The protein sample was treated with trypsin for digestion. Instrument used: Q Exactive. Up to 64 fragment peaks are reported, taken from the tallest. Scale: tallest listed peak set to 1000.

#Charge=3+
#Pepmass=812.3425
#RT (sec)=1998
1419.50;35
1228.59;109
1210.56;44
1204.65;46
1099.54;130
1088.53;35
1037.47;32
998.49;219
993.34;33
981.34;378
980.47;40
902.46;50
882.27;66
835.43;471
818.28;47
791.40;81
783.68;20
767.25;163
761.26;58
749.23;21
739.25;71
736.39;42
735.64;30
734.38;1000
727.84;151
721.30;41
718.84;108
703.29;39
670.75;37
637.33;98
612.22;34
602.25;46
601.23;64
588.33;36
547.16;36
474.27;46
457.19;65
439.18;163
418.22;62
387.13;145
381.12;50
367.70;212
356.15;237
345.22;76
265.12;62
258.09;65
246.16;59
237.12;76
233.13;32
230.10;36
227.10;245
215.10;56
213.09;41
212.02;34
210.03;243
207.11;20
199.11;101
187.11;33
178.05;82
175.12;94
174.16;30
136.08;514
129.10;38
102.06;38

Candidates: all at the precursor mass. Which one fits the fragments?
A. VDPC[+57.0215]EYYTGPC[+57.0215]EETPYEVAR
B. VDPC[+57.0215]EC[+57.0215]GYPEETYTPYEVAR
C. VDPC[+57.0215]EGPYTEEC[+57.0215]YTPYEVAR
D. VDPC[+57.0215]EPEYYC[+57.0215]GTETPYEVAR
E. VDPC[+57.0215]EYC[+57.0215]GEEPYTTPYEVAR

Answer: B

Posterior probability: 99%
Peak labels: 102.06 (imm(E)), 136.08 (imm(Y)), 175.12 (y1), 187.11 (a2), 199.11 (int. TP), 213.09 (int. DP), 215.10 (b2), 227.10 (int. PE), 230.10 (int. PC[+57.0215]-CO), 237.12 (int. TY-CO), 246.16 (y2), 258.09 (int. PC[+57.0215]), 265.12 (int. TY), 345.22 (y3), 356.15 (int. PEE), 367.70 (y6²⁺), 381.12 (int. C[+57.0215]GY), 387.13 (int. PC[+57.0215]E), 418.22 (y7²⁺), 457.19 (int. PEET), 474.27 (y4), 547.16 (int. PC[+57.0215]EC[+57.0215]), 601.23 (b5), 637.33 (y5), 718.84 (y12-H2O²⁺), 721.30 (int. PEETYT), 727.84 (y12²⁺), 734.38 (y6), 761.26 (b6), 767.25 (int. PC[+57.0215]EC[+57.0215]GY), 818.28 (b7), 835.43 (y7), 981.34 (b8), 998.49 (y8), 1099.54 (y9), 1210.56 (y10-H2O), 1228.59 (y10)